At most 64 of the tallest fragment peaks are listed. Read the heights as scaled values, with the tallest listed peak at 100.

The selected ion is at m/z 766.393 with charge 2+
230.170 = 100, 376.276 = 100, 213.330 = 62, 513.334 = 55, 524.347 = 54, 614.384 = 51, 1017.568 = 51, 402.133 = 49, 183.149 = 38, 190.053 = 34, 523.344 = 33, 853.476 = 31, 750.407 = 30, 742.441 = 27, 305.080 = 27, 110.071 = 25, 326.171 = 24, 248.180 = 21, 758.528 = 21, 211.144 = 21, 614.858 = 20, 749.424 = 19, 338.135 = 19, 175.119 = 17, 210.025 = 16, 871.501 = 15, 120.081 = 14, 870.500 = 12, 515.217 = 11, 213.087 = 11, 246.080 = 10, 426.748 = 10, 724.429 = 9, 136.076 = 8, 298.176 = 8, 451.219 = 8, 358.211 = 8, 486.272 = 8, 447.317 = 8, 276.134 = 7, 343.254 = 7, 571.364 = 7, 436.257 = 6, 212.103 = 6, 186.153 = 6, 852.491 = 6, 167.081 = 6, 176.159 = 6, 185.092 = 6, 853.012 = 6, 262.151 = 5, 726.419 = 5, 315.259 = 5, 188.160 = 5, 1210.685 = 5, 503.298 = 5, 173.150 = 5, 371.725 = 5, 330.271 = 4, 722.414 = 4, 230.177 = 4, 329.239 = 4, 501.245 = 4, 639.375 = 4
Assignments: 376.276 y1+ +K(tmt), 513.334 y2+ +H, 614.384 y3+ +T, 742.441 y4+ +Q, 870.500 y5+ +Q, 1017.568 y6+ +F, 190.053 b1+ +(ac)-M(ox), 305.080 b2+ +D, 402.133 b3+ +P, 515.217 b4+ +L, 724.429 y4-H2O+, 852.491 y5-H2O+, 853.476 y5-NH3+, 426.748 y5-H2O++, 1210.685 y8-NH3+, 338.135 b3-CH4SO+, 451.219 b4-CH4SO+, 183.149 int PL-CO, 185.092 int DP-CO, 211.144 int PL, 213.087 int DP, 276.134 int FQ, 326.171 int DPL, 358.211 int PLF, 486.272 int PLFQ, 110.071 imm H, 120.081 imm F, 230.170 whole tag
Peptide call: (ac)-M(ox)DPLFQQTHK(tmt)
Probability: 0.99
Mods: acetylation on the N-terminus, oxidation on M1 and a TMT 6/10/11-plex tag on K10
Chemical formula: C65[13C]4H107N16[15N]O20S
Calculated mass: 1530.7704 Da
Bonds covered: 9 of 9
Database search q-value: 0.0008
Species: Homo sapiens

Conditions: organism=Homo sapiens. Digest: trypsin. Mass spectrometer used: Q Exactive HF-X. The peak lists were processed by MaxQuant, which moves fragments of known charge to their 1+ m/z.